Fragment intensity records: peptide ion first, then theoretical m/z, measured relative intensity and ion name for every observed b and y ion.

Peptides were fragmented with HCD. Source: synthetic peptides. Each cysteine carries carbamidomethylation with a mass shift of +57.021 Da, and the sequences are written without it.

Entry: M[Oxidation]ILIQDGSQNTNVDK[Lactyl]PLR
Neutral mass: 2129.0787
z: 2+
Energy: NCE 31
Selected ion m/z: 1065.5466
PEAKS
175.119 [136] (y1) | 261.127 [544] (b2) | 288.203 [17] (y2)
374.211 [1000] (b3) | 385.256 [531] (y3) | 487.295 [181] (b4)
585.372 [330] (y4) | 615.353 [39] (b5) | 700.399 [204] (y5)
730.380 [55] (b6) | 787.402 [24] (b7) | 799.467 [96] (y6)
822.403 [27] (y14^2) | 874.434 [4] (b8) | 878.945 [12] (y15^2)
913.510 [104] (y7) | 935.487 [8] (y16^2) | 992.029 [7] (y17^2)
1002.492 [27] (b9) | 1014.558 [72] (y8) | 1116.535 [20] (b10)
1128.601 [172] (y9) | 1217.583 [8] (b11) | 1256.659 [64] (y10)
1331.626 [1] (b12) | 1343.691 [50] (y11) | 1400.713 [205] (y12)
1430.694 [4] (b13) | 1515.740 [202] (y13) | 1545.721 [10] (b14)
1643.798 [186] (y14) | 1745.837 [1] (b15) | 1756.882 [68] (y15)
1869.966 [16] (y16)

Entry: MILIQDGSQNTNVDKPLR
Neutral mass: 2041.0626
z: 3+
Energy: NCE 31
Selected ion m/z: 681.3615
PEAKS
175.119 [181] (y1) | 245.132 [1000] (b2) | 257.179 [17] (y4^2)
288.203 [14] (y2) | 314.692 [11] (y5^2) | 358.216 [509] (b3)
364.227 [25] (y6^2) | 385.256 [458] (y3) | 421.248 [7] (y7^2)
471.300 [37] (b4) | 471.772 [3] (y8^2) | 513.351 [356] (y4)
528.793 [52] (y9^2) | 592.823 [37] (y10^2) | 599.359 [20] (b5)
628.378 [190] (y5) | 636.339 [68] (y11^2) | 664.849 [297] (y12^2)
714.385 [2] (b6) | 722.363 [389] (y13^2) | 727.446 [52] (y6)
786.392 [344] (y14^2) | 841.489 [97] (y7) | 842.934 [313] (y15^2)
858.439 [13] (b8) | 899.476 [282] (y16^2) | 942.537 [111] (y8)
956.018 [44] (y17^2) | 1056.580 [141] (y9) | 1184.638 [51] (y10)
1271.670 [27] (y11) | 1328.692 [69] (y12) | 1443.719 [75] (y13)
1571.777 [13] (y14) | 1684.861 [3] (y15)

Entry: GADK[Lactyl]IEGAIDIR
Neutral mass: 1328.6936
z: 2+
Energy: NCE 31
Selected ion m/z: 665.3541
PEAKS
129.066 [148] (b2) | 175.119 [368] (y1) | 244.093 [84] (b3)
288.203 [619] (y2) | 403.230 [165] (y3) | 444.209 [277] (b4)
516.314 [101] (y4) | 521.756 [8] (b10^2) | 543.811 [7] (y9^2)
557.293 [101] (b5) | 578.298 [22] (b11^2) | 587.351 [43] (y5)
644.373 [493] (y6) | 743.357 [25] (b7) | 773.415 [1000] (y7)
814.394 [32] (b8) | 886.499 [609] (y8) | 927.478 [4] (b9)
1086.615 [58] (y9) | 1201.642 [15] (y10)

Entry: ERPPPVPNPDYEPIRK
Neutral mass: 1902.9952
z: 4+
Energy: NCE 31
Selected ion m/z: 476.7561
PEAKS
147.113 [685] (y1) | 192.106 [54] (b3^2) | 240.632 [920] (b4^2)
257.179 [306] (y4^2) | 289.158 [420] (b5^2) | 303.214 [25] (y2)
383.204 [1000] (b3) | 403.232 [153] (y6^2) | 410.216 [183] (y10^3)
416.298 [29] (y3) | 443.238 [63] (y11^3) | 480.257 [25] (b4)
509.272 [461] (y8^2) | 513.351 [483] (y4) | 540.291 [22] (y14^3)
550.280 [51] (b10^2) | 566.293 [126] (y9^2) | 577.309 [9] (b5)
614.820 [773] (y10^2) | 631.812 [12] (b11^2) | 642.393 [73] (y5)
676.378 [481] (b6) | 696.333 [64] (b12^2) | 805.457 [285] (y6)
809.933 [43] (y14^2) | 879.452 [33] (b15^2) | 920.484 [118] (y7)
1017.536 [386] (y8) | 1131.579 [17] (y9)

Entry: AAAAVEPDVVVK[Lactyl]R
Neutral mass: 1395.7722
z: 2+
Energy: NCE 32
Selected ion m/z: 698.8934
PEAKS
143.081 [193] (b2) | 175.119 [359] (y1) | 214.119 [601] (b3)
285.156 [535] (b4) | 375.235 [39] (y2) | 384.224 [114] (b5)
442.764 [60] (y7^2) | 474.303 [120] (y3) | 507.285 [4] (y8^2)
513.267 [63] (b6) | 573.372 [105] (y4) | 592.338 [13] (y10^2)
627.856 [7] (y11^2) | 672.440 [157] (y5) | 884.520 [1000] (y7)
1013.563 [523] (y8) | 1112.631 [154] (y9) | 1183.668 [40] (y10)
1254.705 [26] (y11) | 1325.742 [3] (y12)

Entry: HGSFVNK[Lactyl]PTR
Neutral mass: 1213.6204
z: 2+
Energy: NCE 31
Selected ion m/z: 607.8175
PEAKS
175.119 [452] (y1) | 195.088 [947] (b2) | 276.167 [5] (y2)
282.120 [155] (b3) | 373.219 [188] (y3) | 393.727 [25] (y6^2)
421.711 [7] (b7^2) | 429.188 [54] (b4) | 528.257 [122] (b5)
573.336 [32] (y4) | 687.378 [224] (y5) | 786.447 [209] (y6)
842.416 [194] (b7) | 933.515 [207] (y7) | 939.468 [14] (b8)
1020.547 [542] (y8) | 1077.569 [1000] (y9)

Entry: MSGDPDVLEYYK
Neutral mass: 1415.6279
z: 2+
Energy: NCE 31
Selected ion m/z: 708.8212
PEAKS
147.113 [1000] (y1) | 219.080 [304] (b2) | 276.101 [94] (b3)
310.176 [109] (y2) | 391.128 [318] (b4) | 473.239 [468] (y3)
488.181 [8] (b5) | 513.761 [267] (y8^2) | 571.274 [68] (y9^2)
602.282 [127] (y4) | 643.301 [11] (y11^2) | 929.461 [100] (y7)
1026.514 [671] (y8) | 1141.541 [104] (y9) | 1198.563 [121] (y10)
1270.530 [10] (b11) | 1285.595 [263] (y11)

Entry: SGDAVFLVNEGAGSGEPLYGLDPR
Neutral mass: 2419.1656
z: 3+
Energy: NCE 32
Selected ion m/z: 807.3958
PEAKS
145.061 [23] (b2) | 175.119 [246] (y1) | 260.088 [176] (b3)
272.172 [1000] (y2) | 331.125 [143] (b4) | 430.193 [19] (b5)
465.756 [188] (y8^2) | 557.304 [187] (y5) | 577.262 [74] (b6)
690.346 [60] (b7) | 720.367 [65] (y6) | 833.452 [22] (y7)
903.457 [25] (b9) | 930.504 [110] (y8) | 1032.500 [18] (b10)
1116.568 [26] (y10) | 1203.600 [49] (y11) | 1388.680 [102] (y14)
1517.723 [49] (y15)

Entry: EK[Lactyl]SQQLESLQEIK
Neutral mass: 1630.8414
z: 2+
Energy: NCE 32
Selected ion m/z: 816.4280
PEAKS
147.113 [780] (y1) | 260.197 [439] (y2) | 330.166 [1000] (b2)
389.239 [264] (y3) | 417.198 [299] (b3) | 458.225 [330] (b7^2)
517.298 [252] (y4) | 545.257 [107] (b4) | 558.283 [67] (b9^2)
608.333 [29] (y10^2) | 622.312 [25] (b10^2) | 630.382 [398] (y5)
673.315 [69] (b5) | 717.414 [792] (y6) | 786.399 [53] (b6)
846.457 [835] (y7) | 915.442 [60] (b7) | 959.541 [575] (y8)
1002.474 [14] (b8) | 1087.599 [475] (y9) | 1215.658 [54] (y10)
1243.616 [49] (b10) | 1302.690 [698] (y11)

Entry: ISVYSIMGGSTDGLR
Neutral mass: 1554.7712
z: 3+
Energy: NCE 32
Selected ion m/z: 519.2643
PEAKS
175.119 [491] (y1) | 201.123 [311] (b2) | 288.203 [166] (y2)
300.192 [19] (b3) | 345.224 [491] (y3) | 353.180 [18] (y7^2)
460.251 [239] (y4) | 463.255 [58] (b4) | 561.299 [242] (y5)
628.801 [28] (y12^2) | 648.331 [175] (y6) | 663.371 [51] (b6)
705.353 [110] (y7) | 762.374 [1000] (y8) | 794.412 [235] (b7)
893.415 [395] (y9) | 908.455 [17] (b9) | 1006.499 [43] (y10)